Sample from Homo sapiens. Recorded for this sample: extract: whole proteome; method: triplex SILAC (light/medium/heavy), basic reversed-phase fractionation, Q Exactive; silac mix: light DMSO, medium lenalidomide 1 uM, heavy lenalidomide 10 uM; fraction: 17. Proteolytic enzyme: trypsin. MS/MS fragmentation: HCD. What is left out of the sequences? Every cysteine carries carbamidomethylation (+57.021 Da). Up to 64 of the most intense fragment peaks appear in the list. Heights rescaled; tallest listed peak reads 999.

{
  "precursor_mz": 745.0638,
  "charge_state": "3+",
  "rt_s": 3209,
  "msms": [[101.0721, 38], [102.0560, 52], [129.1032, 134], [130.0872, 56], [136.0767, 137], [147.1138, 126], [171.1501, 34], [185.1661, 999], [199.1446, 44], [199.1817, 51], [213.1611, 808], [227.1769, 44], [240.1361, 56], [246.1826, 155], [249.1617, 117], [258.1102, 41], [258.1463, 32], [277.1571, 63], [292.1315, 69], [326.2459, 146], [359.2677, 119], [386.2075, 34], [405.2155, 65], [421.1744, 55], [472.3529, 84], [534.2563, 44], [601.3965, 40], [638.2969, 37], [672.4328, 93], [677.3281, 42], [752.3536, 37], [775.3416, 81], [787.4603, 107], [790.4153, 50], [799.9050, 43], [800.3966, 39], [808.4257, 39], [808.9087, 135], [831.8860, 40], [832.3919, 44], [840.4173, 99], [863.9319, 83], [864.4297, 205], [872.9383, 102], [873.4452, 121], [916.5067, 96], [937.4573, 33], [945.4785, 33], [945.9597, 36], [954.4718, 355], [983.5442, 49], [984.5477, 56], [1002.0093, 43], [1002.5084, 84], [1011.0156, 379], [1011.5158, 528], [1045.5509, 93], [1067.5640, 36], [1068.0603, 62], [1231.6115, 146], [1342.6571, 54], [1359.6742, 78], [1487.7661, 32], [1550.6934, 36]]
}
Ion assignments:
imm Q	101.0721
imm E	102.0560
y(1)-H2O+	129.1032
y(1)-NH3+	130.0872
imm Y	136.0767
y(1)+	147.1138
a(2)+	185.1661
internal-II-CO	199.1817
b(2)+	213.1611
internal-II	227.1769
internal-EK-H2O	240.1361
y(2)+	246.1826
internal-IY-CO	249.1617
internal-QE	258.1102
internal-EK	258.1463
internal-IY	277.1571
internal-YQ	292.1315
b(3)+	326.2459
y(3)+	359.2677
internal-QEK	386.2075
internal-IYQ	405.2155
internal-YQE	421.1744
y(4)+	472.3529
internal-IYQE	534.2563
y(5)+	601.3965
y(6)+	672.4328
y(7)+	787.4603
y(14)-H2O++	799.9050
y(14)-NH3++	800.3966
y(14)++	808.9087
y(15)-H2O++	863.9319
y(15)-NH3++	864.4297
y(15)++	872.9383
y(15)++ isotope	873.4452
y(8)+	916.5067
y(16)-NH3++	945.9597
y(16)++	954.4718
y(17)-H2O++	1002.0093
y(17)-NH3++	1002.5084
y(17)++	1011.0156
y(17)++ isotope	1011.5158
y(9)+	1045.5509
y(18)++	1067.5640
y(18)++ isotope	1068.0603
y(11)+	1231.6115
y(12)-NH3+	1342.6571
y(12)+	1359.6742
y(13)+	1487.7661
Proposed sequence: VIIYQEKQGEEEDAEIIVK - almost certain, 99%
Chemical formula: C99H161N23O35
Calculated monoisotopic mass: 2232.1525 Da
Bonds covered: 17 of 18
Precursor neutral mass: 2232.170 Da